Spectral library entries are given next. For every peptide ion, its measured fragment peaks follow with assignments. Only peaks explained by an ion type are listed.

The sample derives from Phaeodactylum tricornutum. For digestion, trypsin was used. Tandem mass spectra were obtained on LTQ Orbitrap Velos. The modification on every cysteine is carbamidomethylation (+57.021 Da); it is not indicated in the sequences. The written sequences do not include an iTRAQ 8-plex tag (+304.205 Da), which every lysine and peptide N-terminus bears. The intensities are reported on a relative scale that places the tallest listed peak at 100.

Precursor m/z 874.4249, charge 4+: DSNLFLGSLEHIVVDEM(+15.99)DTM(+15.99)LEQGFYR
175.119  33% = y1
338.181  36% = y2
420.235  26% = b1
542.271  74% = y4
621.314  24% = b3
653.311  15% = y5-NH3
670.331  75% = y5
734.395  47% = b4
759.393  25% = b11++
799.372  100% = y6
815.935  30% = b12++
816.439  48% = b12++ isotope
865.478  96% = b13++
870.169  20% = prec-NH3++++
870.418  24% = prec-NH3++++ isotope
881.460  38% = b5
912.455  91% = y7
915.009  70% = b14++
915.508  95% = b14++ isotope
972.524  52% = b15++
973.021  69% = b15++ isotope
1037.041  32% = b16++
1037.544  60% = b16++ isotope
1059.501  33% = y8
1110.570  22% = b17++
1111.063  36% = b17++ isotope
1218.597  16% = b19++
Confidence: 99%